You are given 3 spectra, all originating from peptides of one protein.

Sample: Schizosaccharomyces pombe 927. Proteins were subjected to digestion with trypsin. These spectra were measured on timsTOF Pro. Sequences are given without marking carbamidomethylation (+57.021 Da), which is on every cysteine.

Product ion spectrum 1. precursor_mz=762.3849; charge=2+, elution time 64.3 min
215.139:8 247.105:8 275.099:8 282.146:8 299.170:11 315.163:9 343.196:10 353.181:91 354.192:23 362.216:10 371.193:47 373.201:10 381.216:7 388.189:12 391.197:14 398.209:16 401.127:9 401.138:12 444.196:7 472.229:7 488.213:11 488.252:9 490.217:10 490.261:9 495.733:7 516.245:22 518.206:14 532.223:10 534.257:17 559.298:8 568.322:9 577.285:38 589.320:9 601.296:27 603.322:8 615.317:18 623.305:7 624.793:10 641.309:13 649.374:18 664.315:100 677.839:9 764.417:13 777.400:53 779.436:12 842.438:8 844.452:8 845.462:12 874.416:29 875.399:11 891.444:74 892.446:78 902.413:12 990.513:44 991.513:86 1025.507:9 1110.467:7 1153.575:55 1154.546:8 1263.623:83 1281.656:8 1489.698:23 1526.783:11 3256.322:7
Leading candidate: EIQYVNLSTDDVK
Match confidence: high, 99%
Marked peaks:
y5+: 577.285
y6+: 664.315
y7+: 777.400
y8+: 891.444
y9+: 990.513
y10+: 1153.575
b3+: 371.193
b4+: 534.257
y8-NH3+: 874.416
y11-H2O+: 1263.623
b3-H2O+: 353.181
b4-H2O+: 516.245
b5-H2O+: 615.317
b7-H2O+: 842.438
a2+: 215.139
a3+: 343.196
internal QYV: 391.197
y8+ iso1: 892.446

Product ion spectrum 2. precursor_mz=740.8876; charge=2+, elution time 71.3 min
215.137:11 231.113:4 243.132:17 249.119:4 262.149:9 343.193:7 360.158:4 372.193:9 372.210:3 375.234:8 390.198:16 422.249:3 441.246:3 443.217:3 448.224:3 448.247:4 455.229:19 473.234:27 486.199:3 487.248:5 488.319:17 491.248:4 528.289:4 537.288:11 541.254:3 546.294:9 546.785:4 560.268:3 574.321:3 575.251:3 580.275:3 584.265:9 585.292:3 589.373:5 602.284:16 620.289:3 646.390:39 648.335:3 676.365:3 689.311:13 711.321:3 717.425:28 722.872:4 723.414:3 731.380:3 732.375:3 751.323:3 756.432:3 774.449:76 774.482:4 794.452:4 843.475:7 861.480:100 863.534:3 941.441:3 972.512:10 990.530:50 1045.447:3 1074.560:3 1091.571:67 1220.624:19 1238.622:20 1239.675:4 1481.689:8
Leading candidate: ELFTESGAGTLISR
Match confidence: high, 99%
Marked peaks:
y2+: 262.149
y3+: 375.234
y4+: 488.319
y5+: 589.373
y6+: 646.390
y7+: 717.425
y8+: 774.449
y9+: 861.480
y10+: 990.530
y11+: 1091.571
y11++: 546.294
y12+: 1238.622
y13++: 676.365
b2+: 243.132
b3+: 390.198
b4+: 491.248
b5+: 620.289
y8-H2O+: 756.432
y9-H2O+: 843.475
y10-H2O+: 972.512
y10-NH3++: 487.248
y11-NH3+: 1074.560
y11-H2O++: 537.288
y12-H2O+: 1220.624
b3-H2O+: 372.193
b4-H2O+: 473.234
b5-H2O+: 602.284
b6-H2O+: 689.311
a2+: 215.137
parent-NH3++: 732.375

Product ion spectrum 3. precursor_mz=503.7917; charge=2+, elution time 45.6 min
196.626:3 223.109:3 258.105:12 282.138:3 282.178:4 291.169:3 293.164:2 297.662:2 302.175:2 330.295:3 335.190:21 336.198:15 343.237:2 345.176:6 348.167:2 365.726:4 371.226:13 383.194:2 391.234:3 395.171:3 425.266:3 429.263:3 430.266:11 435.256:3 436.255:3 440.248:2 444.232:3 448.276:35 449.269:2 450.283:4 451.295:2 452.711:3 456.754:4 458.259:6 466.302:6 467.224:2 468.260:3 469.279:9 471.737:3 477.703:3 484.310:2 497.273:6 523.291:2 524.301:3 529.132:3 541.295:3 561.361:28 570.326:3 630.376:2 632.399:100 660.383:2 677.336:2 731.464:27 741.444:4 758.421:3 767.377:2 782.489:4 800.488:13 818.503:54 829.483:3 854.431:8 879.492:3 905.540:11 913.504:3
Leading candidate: TSSVAIISTK
Match confidence: high, 99%
Marked peaks:
y3+: 335.190
y4+: 448.276
y5+: 561.361
y6+: 632.399
y7+: 731.464
y8+: 818.503
y9+: 905.540
y4-H2O+: 430.266
y8-H2O+: 800.488
b3-H2O+: 258.105
b6-H2O+: 541.295
internal SSVA: 345.176
internal SVAI: 371.226

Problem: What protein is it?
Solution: Protein arg11, mitochondrial (arg11, P31318).

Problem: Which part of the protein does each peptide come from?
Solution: TSSVAIISTK (317-326), ELFTESGAGTLISR (331-344), EIQYVNLSTDDVK (618-630).

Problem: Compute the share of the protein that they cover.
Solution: The peptides include 37 of the 885 residues of the protein (4%).